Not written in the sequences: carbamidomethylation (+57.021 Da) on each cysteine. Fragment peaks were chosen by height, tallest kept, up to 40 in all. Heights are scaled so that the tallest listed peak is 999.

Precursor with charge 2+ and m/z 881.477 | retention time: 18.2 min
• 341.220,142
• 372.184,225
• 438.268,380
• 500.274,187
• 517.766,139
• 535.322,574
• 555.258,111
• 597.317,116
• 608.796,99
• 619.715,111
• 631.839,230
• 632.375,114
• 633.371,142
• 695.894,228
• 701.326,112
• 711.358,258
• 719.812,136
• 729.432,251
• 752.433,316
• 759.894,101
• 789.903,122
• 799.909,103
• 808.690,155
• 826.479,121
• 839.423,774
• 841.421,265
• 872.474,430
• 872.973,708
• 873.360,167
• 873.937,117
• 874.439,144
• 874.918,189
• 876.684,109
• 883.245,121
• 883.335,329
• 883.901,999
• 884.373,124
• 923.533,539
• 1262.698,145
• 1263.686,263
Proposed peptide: EEIKPNQPPPPPPPPK, firm
Molecular formula: C82H128N20O23
Theoretical neutral mass: 1760.9461 Da
Explained intensity: 58%
Bond coverage: 13 of 15
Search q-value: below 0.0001
What each peak is:
  839.423 b7
  872.973 precursor-NH3++
  535.322 y5
  923.533 y9
  872.474 precursor-H2O++
  438.268 y4
  752.433 y14++
  711.358 b6
  729.432 y7
  631.839 y12++
  695.894 y13++
  500.274 b4
  1262.698 y12
  341.220 y3
  826.479 y8
  597.317 b5
  632.375 y6
  799.909 b15-NH3++
  759.894 b14++

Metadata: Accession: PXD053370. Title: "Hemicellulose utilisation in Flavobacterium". This one is from Flavobacterium sp. F52. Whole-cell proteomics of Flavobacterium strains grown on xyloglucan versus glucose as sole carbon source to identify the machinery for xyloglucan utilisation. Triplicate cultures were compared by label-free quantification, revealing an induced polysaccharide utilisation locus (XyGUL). Conditions of this sample: strain: DSM2064 (UW101); material: whole cells; medium: minimal A medium with glucose. Enzymatic digestion was performed using trypsin. Mass spectrometer: Orbitrap Fusion.